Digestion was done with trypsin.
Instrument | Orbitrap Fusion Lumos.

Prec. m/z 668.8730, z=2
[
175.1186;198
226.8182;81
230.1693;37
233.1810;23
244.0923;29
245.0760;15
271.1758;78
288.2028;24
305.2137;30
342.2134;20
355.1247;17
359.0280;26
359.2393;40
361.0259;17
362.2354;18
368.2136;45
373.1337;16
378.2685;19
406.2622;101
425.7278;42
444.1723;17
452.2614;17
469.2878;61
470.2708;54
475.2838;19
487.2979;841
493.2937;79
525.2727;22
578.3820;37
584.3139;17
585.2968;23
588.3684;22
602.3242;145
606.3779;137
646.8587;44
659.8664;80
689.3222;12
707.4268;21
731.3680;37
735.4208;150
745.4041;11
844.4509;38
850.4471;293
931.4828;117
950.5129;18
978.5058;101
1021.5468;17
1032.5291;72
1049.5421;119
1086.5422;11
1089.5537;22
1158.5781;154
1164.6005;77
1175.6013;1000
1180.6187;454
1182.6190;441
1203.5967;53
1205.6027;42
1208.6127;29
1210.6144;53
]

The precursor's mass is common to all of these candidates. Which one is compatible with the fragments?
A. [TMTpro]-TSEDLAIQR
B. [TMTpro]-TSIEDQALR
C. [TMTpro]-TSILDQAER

Which one? B, [TMTpro]-TSIEDQALR. Count of matched b and y ions: 7 for A, 15 for B and 7 for C.

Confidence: high
Peak labels: y1 (175.1186) | internal DQ (244.0923) | internal ED (245.0760) | y2-NH3 (271.1758) | y2 (288.2028) | cleaved tag (305.2137) | y3-NH3 (342.2134) | internal EDQ-H2O (355.1247) | y3 (359.2393) | internal EDQ (373.1337) | a1 (378.2685) | b1 (406.2622) | internal EDQA (444.1723) | y4-H2O (469.2878) | y4-NH3 (470.2708) | b2-H2O (475.2838) | y4 (487.2979) | b2 (493.2937) | a3 (578.3820) | y5-H2O (584.3139) | y5-NH3 (585.2968) | b3-H2O (588.3684) | y5 (602.3242) | b3 (606.3779) | precursor-H2O^2+ (659.8664) | a4 (707.4268) | y6 (731.3680) | b4 (735.4208) | y7 (844.4509) | b5 (850.4471) | y8 (931.4828) | a6 (950.5129) | b6 (978.5058) | a7 (1021.5468) | b7 (1049.5421)